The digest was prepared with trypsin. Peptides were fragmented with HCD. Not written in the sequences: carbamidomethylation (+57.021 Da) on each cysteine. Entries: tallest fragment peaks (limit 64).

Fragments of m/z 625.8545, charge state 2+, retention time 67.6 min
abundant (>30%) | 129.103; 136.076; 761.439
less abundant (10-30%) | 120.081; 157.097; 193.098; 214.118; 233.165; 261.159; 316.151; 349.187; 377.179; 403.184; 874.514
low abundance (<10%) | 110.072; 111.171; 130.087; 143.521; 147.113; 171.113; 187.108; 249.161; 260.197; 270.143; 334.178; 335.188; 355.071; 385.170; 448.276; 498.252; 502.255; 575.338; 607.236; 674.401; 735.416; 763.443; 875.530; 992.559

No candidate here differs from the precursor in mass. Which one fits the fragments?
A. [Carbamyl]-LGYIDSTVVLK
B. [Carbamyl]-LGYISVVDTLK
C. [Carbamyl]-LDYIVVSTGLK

B fits best. For the b and y ions, the match counts are 7 for A, 9 for B and 3 for C.

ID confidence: almost certain, 99%
Annotation:
m/z 129.103: a1
m/z 130.087: y1-NH3
m/z 136.076: immonium Y
m/z 147.113: y1
m/z 157.097: b1
m/z 187.108: internal-SV
m/z 214.118: b2
m/z 260.197: y2
m/z 316.151: internal-VDT
m/z 334.178: internal-GYI
m/z 349.187: a3
m/z 377.179: b3
m/z 575.338: y5
m/z 674.401: y6
m/z 761.439: y7
m/z 874.514: y8